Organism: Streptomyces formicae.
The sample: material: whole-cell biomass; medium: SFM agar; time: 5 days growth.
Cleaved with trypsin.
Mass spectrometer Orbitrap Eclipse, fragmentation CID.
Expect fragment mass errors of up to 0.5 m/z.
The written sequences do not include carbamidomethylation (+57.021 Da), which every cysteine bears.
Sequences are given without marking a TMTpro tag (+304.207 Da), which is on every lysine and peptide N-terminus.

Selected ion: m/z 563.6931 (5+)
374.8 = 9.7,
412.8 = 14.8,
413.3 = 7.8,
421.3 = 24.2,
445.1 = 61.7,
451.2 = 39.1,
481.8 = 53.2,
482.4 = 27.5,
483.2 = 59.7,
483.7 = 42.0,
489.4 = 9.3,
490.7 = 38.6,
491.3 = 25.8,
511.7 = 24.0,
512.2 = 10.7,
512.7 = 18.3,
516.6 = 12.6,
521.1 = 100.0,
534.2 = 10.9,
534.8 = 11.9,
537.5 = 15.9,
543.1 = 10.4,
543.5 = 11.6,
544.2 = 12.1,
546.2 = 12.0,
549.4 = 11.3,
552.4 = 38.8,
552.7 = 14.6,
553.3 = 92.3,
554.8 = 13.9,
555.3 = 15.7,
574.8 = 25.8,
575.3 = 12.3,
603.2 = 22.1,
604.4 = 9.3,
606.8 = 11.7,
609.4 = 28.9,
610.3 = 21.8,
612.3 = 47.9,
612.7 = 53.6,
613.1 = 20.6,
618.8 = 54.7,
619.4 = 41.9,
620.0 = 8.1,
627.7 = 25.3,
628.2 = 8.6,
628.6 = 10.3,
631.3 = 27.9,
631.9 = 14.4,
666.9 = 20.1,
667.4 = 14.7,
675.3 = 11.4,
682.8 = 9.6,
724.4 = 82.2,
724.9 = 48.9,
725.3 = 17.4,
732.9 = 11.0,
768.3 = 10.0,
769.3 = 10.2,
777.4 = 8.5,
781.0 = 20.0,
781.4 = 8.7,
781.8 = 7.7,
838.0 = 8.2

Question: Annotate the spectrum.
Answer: 451.2 (y1+) | 489.4 (b6++) | 521.1 (b12+++) | 552.4 (y2+) | 609.4 (y3+) | 612.7 (b14+++) | 666.9 (b10++) | 724.4 (b11++) | 769.3 (y4+) | 777.4 (y11++) | 781.0 (b12++) | 838.0 (b13++)

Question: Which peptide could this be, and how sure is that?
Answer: HNRPPANGLADINCPNCGTK, confident